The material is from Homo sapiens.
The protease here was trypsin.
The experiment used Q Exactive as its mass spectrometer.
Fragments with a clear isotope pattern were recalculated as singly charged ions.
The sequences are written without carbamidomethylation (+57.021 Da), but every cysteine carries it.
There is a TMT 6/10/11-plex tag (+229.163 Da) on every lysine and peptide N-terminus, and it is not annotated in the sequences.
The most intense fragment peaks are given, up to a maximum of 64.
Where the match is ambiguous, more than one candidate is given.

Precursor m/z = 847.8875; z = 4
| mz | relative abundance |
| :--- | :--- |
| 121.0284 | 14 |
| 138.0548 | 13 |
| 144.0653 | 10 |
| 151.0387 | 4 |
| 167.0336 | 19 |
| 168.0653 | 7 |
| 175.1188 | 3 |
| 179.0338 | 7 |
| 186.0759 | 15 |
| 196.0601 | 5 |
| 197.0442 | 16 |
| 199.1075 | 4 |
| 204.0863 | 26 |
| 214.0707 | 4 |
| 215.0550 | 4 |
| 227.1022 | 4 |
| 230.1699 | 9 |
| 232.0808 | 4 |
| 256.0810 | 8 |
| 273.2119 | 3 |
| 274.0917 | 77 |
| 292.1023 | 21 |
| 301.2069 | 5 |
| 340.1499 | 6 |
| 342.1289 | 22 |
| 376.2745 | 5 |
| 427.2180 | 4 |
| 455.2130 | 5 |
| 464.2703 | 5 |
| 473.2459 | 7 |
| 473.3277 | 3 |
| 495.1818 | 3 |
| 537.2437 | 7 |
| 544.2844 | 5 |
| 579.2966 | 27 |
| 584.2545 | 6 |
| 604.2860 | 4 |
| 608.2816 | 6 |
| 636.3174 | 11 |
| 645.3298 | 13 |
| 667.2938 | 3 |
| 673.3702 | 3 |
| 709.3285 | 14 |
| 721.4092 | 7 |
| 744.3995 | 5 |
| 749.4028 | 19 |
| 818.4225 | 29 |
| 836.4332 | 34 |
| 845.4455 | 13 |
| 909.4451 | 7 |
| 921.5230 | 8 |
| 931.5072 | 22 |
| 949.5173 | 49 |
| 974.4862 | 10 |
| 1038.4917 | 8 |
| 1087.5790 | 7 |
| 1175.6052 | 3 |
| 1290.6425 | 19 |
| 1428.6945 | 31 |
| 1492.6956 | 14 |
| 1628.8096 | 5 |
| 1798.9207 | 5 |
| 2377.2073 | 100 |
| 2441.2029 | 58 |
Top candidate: AYDGLSLPEDIETVTASQM[Oxidation]R + O-linked sugar of composition HexNAc1Hex1NeuAc2 (+947.323 Da) (site open) [90%]
Assignments:
| m/z | ion |
|---|---|
| 138.0548 | HexNAc fragment oxonium |
| 144.0653 | HexNAc fragment oxonium |
| 168.0653 | HexNAc-2H2O oxonium |
| 175.1188 | y1 |
| 186.0759 | HexNAc-H2O oxonium |
| 199.1075 | internal-PE-CO |
| 204.0863 | HexNAc oxonium |
| 227.1022 | internal-PE |
| 230.1699 | tag ion |
| 273.2119 | a1 |
| 274.0917 | NeuAc-H2O oxonium |
| 292.1023 | NeuAc oxonium |
| 301.2069 | b1 |
| 342.1289 | internal-PED |
| 427.2180 | internal-SLPE |
| 455.2130 | internal-LPED |
| 464.2703 | b2 |
| 473.2459 | y4-CH4SO |
| 537.2437 | y4 |
| 544.2844 | y5-CH4SO |
| 579.2966 | b3 |
| 584.2545 | internal-PEDIE |
| 608.2816 | y5 |
| 636.3174 | b4 |
| 645.3298 | y6-CH4SO |
| 709.3285 | y6 |
| 721.4092 | a5 |
| 744.3995 | y7-CH4SO |
| 749.4028 | b5 |
| 818.4225 | b6-H2O |
| 836.4332 | b6 |
| 845.4455 | y8-CH4SO |
| 909.4451 | y8 |
| 921.5230 | a7 |
| 931.5072 | b7-H2O |
| 949.5173 | b7 |
| 974.4862 | y9-CH4SO |
| 1038.4917 | y9 |
| 1087.5790 | y10-CH4SO |
| 1175.6052 | b9 |
| 1290.6425 | b10 |
| 1428.6945 | y13-CH4SO |
| 1492.6956 | y13 |
| 1628.8096 | y15-CH4SO |
| 1798.9207 | y17-CH4SO |
| 2441.2029 | Y0 |